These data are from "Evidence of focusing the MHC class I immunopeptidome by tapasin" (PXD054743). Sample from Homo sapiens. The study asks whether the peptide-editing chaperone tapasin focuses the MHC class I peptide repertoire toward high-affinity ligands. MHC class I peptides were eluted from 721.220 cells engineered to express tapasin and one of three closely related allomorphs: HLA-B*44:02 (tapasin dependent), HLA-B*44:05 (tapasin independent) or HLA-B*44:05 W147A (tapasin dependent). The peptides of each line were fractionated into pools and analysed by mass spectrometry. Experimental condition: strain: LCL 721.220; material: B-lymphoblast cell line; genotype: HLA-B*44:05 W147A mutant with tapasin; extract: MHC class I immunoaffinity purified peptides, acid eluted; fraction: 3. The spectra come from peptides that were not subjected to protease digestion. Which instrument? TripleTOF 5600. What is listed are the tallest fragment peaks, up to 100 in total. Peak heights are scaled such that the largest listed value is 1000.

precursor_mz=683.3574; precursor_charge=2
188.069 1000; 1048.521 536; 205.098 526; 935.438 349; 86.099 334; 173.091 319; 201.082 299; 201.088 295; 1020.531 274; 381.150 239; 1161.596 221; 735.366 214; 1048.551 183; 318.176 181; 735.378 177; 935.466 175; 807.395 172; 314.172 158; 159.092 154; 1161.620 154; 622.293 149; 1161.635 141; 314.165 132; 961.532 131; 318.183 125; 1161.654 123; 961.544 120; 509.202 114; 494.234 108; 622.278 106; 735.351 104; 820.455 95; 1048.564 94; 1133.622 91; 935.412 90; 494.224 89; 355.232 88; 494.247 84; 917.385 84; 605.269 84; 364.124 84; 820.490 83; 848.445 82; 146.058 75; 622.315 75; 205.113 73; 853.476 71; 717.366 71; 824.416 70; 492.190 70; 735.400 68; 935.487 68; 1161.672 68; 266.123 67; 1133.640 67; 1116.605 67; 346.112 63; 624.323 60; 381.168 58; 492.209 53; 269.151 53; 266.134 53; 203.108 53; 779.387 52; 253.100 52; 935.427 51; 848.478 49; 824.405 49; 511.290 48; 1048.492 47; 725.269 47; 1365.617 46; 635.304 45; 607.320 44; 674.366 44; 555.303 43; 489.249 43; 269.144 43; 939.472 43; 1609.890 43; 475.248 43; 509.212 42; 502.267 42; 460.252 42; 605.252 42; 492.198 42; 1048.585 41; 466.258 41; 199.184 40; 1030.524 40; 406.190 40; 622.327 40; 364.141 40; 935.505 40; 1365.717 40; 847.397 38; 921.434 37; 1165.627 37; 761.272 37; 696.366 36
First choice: AELLQDHQLLW [firm]
Calculated monoisotopic mass: 1364.7089 Da
Matched intensity: 31%
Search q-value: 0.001
Taxon: Homo sapiens
Measured neutral mass: 1364.700 Da
Residues whose order the peaks leave open: A1-E2
Fragment assignments:
* 86.099 = immonium L/I
* 159.092 = immonium W
* 173.091 = a2
* 201.088 = b2
* 205.098 = y1
* 314.172 = b3
* 318.183 = y2
* 355.232 = internal LLQ
* 381.150 = internal QDH
* 494.234 = internal LQDH
* 509.212 = internal QDHQ
* 555.303 = b5
* 674.366 = p-H2O++
* 696.366 = y5
* 807.395 = b7
* 921.434 = y7-H2O
* 935.466 = b8
* 939.472 = y7
* 1030.524 = b9-H2O
* 1048.551 = b9
* 1133.640 = a10
* 1161.620 = b10
* 1165.627 = y9
* 1365.717 = p